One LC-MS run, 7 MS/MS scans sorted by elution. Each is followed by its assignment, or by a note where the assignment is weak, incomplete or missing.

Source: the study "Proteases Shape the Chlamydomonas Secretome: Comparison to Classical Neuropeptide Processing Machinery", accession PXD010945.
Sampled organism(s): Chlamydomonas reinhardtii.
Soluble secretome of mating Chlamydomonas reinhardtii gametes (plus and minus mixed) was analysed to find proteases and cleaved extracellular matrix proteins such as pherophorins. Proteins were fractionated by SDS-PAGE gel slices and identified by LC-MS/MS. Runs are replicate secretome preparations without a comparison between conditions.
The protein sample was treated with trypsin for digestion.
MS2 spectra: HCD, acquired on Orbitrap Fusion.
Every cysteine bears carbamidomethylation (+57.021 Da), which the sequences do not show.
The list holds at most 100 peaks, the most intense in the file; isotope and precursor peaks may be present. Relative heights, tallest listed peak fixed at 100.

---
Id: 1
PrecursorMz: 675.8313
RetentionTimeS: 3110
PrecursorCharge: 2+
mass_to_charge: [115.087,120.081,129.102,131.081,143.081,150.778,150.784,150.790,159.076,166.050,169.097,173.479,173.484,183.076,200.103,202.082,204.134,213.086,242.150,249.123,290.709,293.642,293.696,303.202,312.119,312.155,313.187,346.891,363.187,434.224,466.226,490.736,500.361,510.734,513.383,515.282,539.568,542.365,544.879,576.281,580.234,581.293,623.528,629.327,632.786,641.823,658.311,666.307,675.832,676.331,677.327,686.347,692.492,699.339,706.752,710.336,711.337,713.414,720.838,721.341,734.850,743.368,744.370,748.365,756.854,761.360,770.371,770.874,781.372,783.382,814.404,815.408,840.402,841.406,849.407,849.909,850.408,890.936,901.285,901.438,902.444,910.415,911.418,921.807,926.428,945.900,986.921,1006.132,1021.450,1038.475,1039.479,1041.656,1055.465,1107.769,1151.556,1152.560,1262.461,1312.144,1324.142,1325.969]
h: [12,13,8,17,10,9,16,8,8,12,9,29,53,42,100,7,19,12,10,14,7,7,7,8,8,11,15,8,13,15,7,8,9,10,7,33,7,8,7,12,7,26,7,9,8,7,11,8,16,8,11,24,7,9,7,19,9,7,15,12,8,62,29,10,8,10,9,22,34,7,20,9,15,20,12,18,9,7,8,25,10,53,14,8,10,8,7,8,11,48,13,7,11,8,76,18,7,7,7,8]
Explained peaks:
363.187  y3 +SEK
434.224  y4 +A
581.293  y5 +F
710.336  y6 +E
781.372  y7 +A
910.415  y8 +E
1038.475  y9 +Q
1151.556  y10 +L
576.281  y10²⁺
200.103  b2 +AQ
313.187  b3 +L
770.371  b7
129.102  y1-H2O
1021.450  y9-NH3
510.734  y9-H2O²⁺
183.076  b2-NH3
675.832  precursor²⁺
120.081  immonium F
676.331  precursor²⁺ isotope
711.337  y6 isotope
911.418  y8 isotope
1039.479  y9 isotope
1152.560  y10 isotope
Peptide call: AQLQEAEFASEK
Probability: 0.99
Molecular formula: C58H91N15O22
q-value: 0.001
Termini: one end was not made by the enzyme

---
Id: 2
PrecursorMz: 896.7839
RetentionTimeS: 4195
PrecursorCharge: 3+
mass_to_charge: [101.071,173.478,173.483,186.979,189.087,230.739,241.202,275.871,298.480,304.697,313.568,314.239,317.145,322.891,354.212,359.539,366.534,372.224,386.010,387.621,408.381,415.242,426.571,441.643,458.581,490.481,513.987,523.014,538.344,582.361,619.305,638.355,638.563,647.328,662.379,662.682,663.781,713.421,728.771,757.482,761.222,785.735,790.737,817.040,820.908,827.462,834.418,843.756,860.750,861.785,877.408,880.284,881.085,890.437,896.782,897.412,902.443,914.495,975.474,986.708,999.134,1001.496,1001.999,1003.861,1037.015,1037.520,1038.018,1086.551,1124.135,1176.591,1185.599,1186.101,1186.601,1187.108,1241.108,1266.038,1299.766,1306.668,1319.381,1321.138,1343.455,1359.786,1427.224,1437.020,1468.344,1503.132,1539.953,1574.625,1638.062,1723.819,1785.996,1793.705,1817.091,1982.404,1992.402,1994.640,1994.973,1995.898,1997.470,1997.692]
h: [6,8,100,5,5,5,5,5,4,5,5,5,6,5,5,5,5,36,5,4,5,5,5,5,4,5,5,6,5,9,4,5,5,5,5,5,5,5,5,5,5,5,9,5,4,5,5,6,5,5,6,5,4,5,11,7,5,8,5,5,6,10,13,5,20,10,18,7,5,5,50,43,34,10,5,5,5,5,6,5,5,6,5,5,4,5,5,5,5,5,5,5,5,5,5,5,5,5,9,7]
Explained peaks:
372.224  y4
582.361  y6 +PL
827.462  y9 +GST
914.495  y10 +S
1001.496  y20²⁺
1037.015  y21²⁺ +A
1086.551  y22²⁺ +V
1185.599  y24²⁺ +PT
790.737  y24³⁺
189.087  b2 +TS
317.145  b3 +Q
354.212  y4-H2O
1176.591  y24-H2O²⁺
1241.108  y25-NH3²⁺
890.437  precursor-NH3³⁺
101.071  immonium Q
1001.999  y20²⁺ isotope
1037.520  y21²⁺ isotope
1038.018  y21²⁺ 2nd isotope
1186.101  y24²⁺ isotope
1186.601  y24²⁺ 2nd isotope
1187.108  y24²⁺ 3rd isotope
Peptide call: TSQPTVASGSISHQDLYSGSTPLPAGK via the M+2 peak
Probability: 0.90
Molecular formula: C115H184N32O42
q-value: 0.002

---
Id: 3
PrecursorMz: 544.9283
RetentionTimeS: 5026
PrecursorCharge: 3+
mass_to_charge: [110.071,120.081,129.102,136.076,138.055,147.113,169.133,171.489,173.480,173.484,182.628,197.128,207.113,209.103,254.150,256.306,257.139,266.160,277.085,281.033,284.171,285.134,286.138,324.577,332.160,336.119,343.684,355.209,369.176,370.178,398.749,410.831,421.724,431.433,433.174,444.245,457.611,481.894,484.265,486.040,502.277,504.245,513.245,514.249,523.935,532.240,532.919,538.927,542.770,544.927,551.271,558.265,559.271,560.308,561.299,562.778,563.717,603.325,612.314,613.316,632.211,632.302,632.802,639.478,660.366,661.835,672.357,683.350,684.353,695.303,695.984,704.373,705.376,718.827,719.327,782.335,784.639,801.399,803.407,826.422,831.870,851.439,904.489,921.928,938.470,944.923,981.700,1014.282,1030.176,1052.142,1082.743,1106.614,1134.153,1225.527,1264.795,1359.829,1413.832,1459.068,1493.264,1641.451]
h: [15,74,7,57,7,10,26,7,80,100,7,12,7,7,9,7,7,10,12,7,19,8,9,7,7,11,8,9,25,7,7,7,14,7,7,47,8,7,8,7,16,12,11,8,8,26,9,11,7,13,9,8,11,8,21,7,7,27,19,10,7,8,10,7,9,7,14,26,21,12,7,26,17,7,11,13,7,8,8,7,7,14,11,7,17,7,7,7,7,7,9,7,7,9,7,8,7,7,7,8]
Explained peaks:
147.113  y1 +K
284.171  y2 +H
355.209  y3 +A
502.277  y4 +F
603.325  y5 +T
704.373  y6 +T
851.439  y7 +F
938.470  y8 +S
551.271  y9²⁺ +Y
632.802  y10²⁺ +Y
718.827  y12²⁺ +GD
197.128  b2 +PV
254.150  b3 +G
369.176  b4 +D
532.240  b5 +Y
695.303  b6 +Y
782.335  b7 +S
129.102  y1-H2O
266.160  y2-H2O
484.265  y4-H2O
343.684  y6-H2O²⁺
169.133  a2
504.245  a5
538.927  precursor-H2O³⁺
544.927  precursor³⁺
336.119  int(GDY)
110.071  immonium H
120.081  immonium F
136.076  immonium Y
370.178  b4 isotope
705.376  y6 isotope
719.327  y12²⁺ isotope
Peptide call: PVGDYYSFTTFAHK
Probability: 0.99
Molecular formula: C78H105N17O22
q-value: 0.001

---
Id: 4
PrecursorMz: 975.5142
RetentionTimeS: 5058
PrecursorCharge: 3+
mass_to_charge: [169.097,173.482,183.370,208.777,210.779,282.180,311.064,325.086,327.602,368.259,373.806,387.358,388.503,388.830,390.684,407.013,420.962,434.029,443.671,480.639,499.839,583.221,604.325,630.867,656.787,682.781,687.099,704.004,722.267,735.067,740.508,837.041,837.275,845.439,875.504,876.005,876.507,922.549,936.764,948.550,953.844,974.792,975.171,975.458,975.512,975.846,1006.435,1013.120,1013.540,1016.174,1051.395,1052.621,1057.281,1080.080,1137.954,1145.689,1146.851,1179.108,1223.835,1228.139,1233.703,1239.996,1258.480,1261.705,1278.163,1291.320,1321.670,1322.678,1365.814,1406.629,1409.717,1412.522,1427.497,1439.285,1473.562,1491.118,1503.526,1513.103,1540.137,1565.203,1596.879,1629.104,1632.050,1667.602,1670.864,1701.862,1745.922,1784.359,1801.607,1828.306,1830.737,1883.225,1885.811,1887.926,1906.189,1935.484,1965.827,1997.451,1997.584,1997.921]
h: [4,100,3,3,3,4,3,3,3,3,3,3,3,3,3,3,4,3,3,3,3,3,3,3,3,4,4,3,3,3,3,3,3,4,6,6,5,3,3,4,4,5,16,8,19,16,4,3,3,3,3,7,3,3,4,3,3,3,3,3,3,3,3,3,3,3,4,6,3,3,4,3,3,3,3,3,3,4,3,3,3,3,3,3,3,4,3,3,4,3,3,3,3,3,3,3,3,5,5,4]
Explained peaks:
1052.621  y11
875.504  y18²⁺
1013.540  y20²⁺ +EM[+15.9949]
1278.163  y25²⁺
1321.670  y26²⁺ +S
169.097  b2 +AP
282.180  b3 +I
953.844  precursor-CH4SO³⁺
975.171  precursor³⁺
876.005  y18²⁺ isotope
876.507  y18²⁺ 2nd isotope
975.512  precursor³⁺ isotope
975.846  precursor³⁺ 2nd isotope
Peptide call: APISTVDDVEM[+15.9949]PIGSQSKPQVVAGALAAR via the M+1 peak
Probability: 0.65
Alternative assignments: anything else [0.35]

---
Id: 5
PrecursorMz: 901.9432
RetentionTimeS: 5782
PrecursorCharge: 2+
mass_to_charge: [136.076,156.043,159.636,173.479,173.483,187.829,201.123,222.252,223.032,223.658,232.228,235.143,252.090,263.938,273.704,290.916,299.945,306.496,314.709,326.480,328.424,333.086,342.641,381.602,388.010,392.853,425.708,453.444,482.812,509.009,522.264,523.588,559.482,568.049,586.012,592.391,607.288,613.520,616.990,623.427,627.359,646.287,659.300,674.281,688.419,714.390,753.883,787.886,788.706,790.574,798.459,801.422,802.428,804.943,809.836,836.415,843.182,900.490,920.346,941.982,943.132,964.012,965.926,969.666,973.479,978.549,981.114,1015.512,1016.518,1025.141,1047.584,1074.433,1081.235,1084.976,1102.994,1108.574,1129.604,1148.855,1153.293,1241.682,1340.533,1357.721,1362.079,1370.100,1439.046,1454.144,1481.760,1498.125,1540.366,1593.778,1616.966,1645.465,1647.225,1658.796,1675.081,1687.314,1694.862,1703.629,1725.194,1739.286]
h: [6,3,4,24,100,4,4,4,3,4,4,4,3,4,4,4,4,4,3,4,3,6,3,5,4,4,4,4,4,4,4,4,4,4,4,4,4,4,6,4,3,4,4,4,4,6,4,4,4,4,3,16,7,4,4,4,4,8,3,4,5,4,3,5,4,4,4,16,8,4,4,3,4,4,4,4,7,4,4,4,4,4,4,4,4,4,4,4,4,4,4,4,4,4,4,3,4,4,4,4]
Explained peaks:
627.359  y6
714.390  y7 +S
801.422  y8 +S
1015.512  y10 +DV
1241.682  y12 +LI
674.281  b6
201.123  a2
646.287  a6
802.428  y8 isotope
1016.518  y10 isotope
Peptide call: DLGCDLIDVSSGGQLPR via the M+1 peak
Probability: 0.80
Alternative assignments: anything else [0.20]

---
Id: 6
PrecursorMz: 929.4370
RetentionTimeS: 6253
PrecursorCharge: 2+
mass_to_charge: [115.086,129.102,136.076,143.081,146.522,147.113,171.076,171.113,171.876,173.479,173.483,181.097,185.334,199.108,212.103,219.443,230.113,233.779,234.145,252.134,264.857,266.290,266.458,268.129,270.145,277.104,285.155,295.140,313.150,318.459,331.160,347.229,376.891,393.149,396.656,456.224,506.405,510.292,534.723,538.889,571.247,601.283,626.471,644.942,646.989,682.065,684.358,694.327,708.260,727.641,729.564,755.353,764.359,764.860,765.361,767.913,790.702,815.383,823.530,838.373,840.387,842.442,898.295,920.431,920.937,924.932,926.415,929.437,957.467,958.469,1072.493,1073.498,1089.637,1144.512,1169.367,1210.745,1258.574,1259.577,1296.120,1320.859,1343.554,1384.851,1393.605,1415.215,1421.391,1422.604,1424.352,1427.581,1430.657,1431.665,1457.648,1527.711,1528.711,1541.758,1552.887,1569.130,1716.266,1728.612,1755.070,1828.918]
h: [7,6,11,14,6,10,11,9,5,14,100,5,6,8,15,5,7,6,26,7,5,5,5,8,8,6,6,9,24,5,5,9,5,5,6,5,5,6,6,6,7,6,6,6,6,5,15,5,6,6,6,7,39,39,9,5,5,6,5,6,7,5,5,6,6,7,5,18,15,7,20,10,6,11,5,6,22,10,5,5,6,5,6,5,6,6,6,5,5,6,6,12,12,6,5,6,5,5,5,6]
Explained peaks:
147.113  y1 +K
234.145  y2 +S
347.229  y3 +I
510.292  y4 +Y
684.358  y6 +SS
957.467  y8 +SW
1072.493  y9 +D
1258.574  y10 +W
1430.657  y12 +TA
1527.711  y13 +P
764.359  y13²⁺
143.081  b2 +AA
230.113  b3 +S
331.160  b4 +T
129.102  y1-H2O
755.353  y13-H2O²⁺
212.103  b3-H2O
313.150  b4-H2O
115.086  a2
920.431  precursor-H2O²⁺
929.437  precursor²⁺
252.134  int(PTA-H2O)
270.145  int(PTA)
456.224  int(PTAW)
571.247  int(PTAWD)
136.076  immonium Y
764.860  y13²⁺ isotope
765.361  y13²⁺ 2nd isotope
920.937  precursor-H2O²⁺ isotope
958.469  y8 isotope
1073.498  y9 isotope
1259.577  y10 isotope
1431.665  y12 isotope
1528.711  y13 isotope
Peptide call: AASTPTAWDSWSSYISK
Probability: 0.99
Molecular formula: C84H120N20O28
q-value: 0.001
Termini: one end was not made by the enzyme

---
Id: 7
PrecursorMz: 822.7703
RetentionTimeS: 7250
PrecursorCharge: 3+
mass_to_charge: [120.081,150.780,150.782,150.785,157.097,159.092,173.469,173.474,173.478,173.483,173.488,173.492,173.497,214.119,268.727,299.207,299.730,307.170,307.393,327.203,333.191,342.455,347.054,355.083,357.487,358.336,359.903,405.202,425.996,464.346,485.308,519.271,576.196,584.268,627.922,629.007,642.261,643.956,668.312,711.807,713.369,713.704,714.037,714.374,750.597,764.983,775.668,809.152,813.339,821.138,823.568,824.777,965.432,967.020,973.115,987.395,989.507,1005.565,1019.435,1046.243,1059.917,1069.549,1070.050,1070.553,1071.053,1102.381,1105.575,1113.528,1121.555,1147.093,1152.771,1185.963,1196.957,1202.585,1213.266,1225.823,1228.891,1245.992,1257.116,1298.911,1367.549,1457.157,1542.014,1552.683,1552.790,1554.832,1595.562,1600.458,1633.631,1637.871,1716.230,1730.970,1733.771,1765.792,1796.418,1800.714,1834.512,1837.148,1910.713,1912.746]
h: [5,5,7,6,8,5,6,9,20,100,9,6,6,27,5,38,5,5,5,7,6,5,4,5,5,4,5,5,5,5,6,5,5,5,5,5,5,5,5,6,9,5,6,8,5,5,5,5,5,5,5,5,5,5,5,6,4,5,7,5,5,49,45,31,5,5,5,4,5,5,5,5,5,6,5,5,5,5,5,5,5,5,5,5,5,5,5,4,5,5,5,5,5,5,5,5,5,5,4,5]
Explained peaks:
333.191  y2 +WK
519.271  y3 +W
989.507  y7
1554.832  y12
1069.549  y17²⁺
157.097  b2 +VG
214.119  b3 +G
327.203  b4 +L
299.207  a4
159.092  immonium W
1070.050  y17²⁺ isotope
1070.553  y17²⁺ 2nd isotope
1071.053  y17²⁺ 3rd isotope
Peptide call: VGGLPDENKPQNILEEIVWWK via the M+2 peak
Probability: 0.90
Molecular formula: C114H174N28O33
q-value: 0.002